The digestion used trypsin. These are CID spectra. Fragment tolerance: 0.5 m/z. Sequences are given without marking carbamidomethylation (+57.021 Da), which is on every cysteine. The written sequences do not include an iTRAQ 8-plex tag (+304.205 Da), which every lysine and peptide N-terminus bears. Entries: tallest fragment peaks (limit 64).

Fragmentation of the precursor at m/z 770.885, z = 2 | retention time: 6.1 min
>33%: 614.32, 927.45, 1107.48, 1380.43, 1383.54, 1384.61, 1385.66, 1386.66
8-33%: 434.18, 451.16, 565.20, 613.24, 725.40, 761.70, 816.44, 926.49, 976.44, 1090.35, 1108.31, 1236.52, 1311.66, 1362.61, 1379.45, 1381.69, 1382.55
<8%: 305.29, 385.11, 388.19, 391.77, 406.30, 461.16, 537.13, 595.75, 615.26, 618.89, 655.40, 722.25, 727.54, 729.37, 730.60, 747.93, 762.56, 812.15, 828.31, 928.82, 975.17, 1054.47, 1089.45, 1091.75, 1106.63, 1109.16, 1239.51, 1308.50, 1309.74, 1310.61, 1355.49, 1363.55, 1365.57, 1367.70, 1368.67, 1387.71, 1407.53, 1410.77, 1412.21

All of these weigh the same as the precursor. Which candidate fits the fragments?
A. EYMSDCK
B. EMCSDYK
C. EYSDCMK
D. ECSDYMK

EMCSDYK, choice B. In terms of matched b and y ions, the counts are 4 for A, 12 for B, 4 for C and 4 for D.

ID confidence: secure
Peak labels: 451.16 -> y_1, 614.32 -> y_2, 729.37 -> y_3, 816.44 -> y_4, 976.44 -> y_5, 1107.48 -> y_6, 434.18 -> b_1, 565.20 -> b_2, 725.40 -> b_3, 927.45 -> b_5, 1090.35 -> b_6, 1089.45 -> y_6-H2O, 406.30 -> a_1, 761.70 -> parent-H2O^2, 615.26 -> y_2+i, 1108.31 -> y_6+i